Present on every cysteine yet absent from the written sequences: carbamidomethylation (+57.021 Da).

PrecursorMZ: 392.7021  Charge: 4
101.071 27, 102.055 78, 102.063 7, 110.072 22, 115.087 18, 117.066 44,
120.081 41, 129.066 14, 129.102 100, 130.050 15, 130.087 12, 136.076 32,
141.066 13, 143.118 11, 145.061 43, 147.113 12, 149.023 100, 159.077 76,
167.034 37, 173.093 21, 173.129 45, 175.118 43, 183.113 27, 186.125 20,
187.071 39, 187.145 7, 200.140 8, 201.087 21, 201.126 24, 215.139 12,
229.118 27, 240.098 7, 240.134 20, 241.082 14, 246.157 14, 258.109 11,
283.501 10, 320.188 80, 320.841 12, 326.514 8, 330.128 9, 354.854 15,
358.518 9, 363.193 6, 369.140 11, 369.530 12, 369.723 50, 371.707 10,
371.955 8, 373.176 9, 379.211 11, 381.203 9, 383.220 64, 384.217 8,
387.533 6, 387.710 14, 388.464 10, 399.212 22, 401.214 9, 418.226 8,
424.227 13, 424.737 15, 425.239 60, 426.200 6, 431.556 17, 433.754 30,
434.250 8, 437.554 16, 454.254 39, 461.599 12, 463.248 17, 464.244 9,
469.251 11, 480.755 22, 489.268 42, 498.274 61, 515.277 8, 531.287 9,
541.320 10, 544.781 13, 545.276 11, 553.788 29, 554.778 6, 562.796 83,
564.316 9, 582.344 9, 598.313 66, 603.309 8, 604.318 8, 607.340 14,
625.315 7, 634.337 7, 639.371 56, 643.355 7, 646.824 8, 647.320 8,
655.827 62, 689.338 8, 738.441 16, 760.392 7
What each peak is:
101.071  immonium Q
102.055  immonium E
110.072  immonium H
117.066  a2
145.061  b2
159.077  int. DA-CO
173.093  int. AE-CO
175.118  y1
186.125  int. GK
187.071  int. DA
200.140  int. KA
201.087  int. AE
229.118  int. LD
240.098  int. EQ-H2O
240.134  b3-H2O
246.157  y2
258.109  int. EQ
320.188  y6(2+)
330.128  int. AEE
369.723  y7(2+)
373.176  b4
383.220  y3
399.212  y11(3+)
425.239  y8-NH3(2+)
426.200  b5-H2O
433.754  y8(2+)
437.554  y12(3+)
454.254  y4
489.268  y9-H2O(2+)
498.274  y9(2+)
553.788  y10-H2O(2+)
562.796  y10(2+)
582.344  y5
598.313  y11(2+)
639.371  y6
646.824  y12-H2O(2+)
647.320  y12-NH3(2+)
655.827  y12(2+)
738.441  y7
Call: GSLDAEEQVGKAHAR
Estimated confidence: almost certain
Other contenders: n/a
PTMs: none
Elemental formula: C64H106N22O24
Precursor error: +2.7 ppm
Explained intensity: 58%
Bond coverage: 13 of 14
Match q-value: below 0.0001
Order not fixed by the main ion series: G1-S2

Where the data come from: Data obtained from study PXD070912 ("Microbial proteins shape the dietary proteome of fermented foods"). Sample details: material: tempeh; extract: SDS lysate, S-Trap tryptic peptides. Enzyme: trypsin. Instrument: Orbitrap Exploris 480 (fragmentation by HCD).